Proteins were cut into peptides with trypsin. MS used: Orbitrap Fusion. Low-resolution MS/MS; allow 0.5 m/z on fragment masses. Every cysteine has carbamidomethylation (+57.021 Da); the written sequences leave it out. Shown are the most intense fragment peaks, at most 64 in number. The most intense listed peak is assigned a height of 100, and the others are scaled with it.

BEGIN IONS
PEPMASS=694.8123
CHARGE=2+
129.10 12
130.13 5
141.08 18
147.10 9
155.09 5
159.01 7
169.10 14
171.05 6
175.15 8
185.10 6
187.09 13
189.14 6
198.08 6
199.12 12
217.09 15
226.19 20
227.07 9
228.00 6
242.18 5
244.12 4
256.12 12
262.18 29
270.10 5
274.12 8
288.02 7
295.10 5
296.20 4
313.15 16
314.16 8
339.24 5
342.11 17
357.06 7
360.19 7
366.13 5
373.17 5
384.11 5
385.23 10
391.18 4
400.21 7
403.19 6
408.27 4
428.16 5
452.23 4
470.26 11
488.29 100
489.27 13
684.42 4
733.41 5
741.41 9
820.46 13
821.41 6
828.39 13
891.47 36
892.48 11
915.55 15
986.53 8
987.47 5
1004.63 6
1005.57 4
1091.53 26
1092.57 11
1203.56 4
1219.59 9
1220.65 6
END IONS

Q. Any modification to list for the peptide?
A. No, none to report.

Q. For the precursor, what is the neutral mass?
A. 1387.610 Da; that is (m/z − 1.00728) times 2.

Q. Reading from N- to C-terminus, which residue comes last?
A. The residue is lysine (K).

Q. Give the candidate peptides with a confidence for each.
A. ADSEASSGPVPEDK (confidence 99%)

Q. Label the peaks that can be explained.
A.
m/z 129.10: y1-H2O
m/z 147.10: y1
m/z 159.01: a2
m/z 169.10: b2-H2O
m/z 187.09: b2
m/z 244.12: y2-H2O
m/z 256.12: b3-H2O
m/z 262.18: y2
m/z 274.12: b3
m/z 373.17: y3-H2O
m/z 385.23: b4-H2O
m/z 391.18: y3
m/z 403.19: b4
m/z 470.26: y4-H2O
m/z 488.29: y4
m/z 489.27: y4 iso1
m/z 684.42: y6
m/z 741.41: y7
m/z 828.39: y8
m/z 915.55: y9
m/z 986.53: y10
m/z 987.47: y10 iso1